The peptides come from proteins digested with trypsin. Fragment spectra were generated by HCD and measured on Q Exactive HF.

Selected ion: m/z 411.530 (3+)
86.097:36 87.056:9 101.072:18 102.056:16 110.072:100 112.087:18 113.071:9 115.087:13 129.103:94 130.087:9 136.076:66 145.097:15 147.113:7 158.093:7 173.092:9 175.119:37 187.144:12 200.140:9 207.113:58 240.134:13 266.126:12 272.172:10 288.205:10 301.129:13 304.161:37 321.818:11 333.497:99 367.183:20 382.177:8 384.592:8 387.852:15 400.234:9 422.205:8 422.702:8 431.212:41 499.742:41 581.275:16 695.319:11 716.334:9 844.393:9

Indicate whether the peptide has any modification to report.
None to report.

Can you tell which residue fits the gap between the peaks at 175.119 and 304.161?
A difference of 129.042 is observed; it matches glutamate (E), residue mass 129.043.

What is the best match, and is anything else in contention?
AYHQSRGEER [99%]

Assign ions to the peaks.
110.072 → imm H
333.497 → y8(3+)
136.076 → imm Y
207.113 → a2
431.212 → y7(2+)
499.742 → y8(2+)
304.161 → y2
175.119 → y1
367.183 → y6(2+)
112.087 → imm R-NH3
101.072 → imm Q
102.056 → imm E
581.275 → y9(2+)
387.852 → y9(3+)
301.129 → int. YH
266.126 → int. HQ
844.393 → y7-NH3
716.334 → y6-NH3
422.702 → y7-NH3(2+)
422.205 → y7-H2O(2+)
158.093 → y1-NH3